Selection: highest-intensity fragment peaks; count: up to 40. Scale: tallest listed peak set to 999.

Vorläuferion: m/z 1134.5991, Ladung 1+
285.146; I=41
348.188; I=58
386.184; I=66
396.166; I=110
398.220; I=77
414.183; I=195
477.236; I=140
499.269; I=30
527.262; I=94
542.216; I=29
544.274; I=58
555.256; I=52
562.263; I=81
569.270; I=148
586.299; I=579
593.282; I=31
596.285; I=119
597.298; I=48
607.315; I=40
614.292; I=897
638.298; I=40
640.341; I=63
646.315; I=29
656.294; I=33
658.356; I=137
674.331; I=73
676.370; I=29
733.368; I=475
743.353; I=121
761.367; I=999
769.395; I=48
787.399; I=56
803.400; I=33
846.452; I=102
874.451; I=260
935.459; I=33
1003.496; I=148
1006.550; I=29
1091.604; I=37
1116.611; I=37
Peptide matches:
1. SLFEHFIEL | high
Formula: C55H79N11O15
Neutral mass: 1133.592 Da
Fragment assignments: 348.19 b3, 396.17 int. FEH-H2O, 398.22 int. HFI, 414.18 int. FEH, 477.24 b4, 527.26 int. LFEH, 586.30 a5, 596.29 b5-H2O, 597.30 b5-H2O iso1, 614.29 b5, 640.34 y5-H2O, 658.36 y5, 733.37 a6, 743.35 b6-H2O, 761.37 b6, 769.40 y6-H2O, 787.40 y6, 846.45 a7, 874.45 b7, 1003.50 b8

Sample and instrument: Sample origin: Homo sapiens. Recorded for this sample: material: pancreatic islets; clinical group: non-diabetic donor; treatment: none (untreated); extract: HLA class I-bound peptides (W6/32 immunoprecipitation). Digestion protocol: none (no protease). Recorded on timsTOF SCP.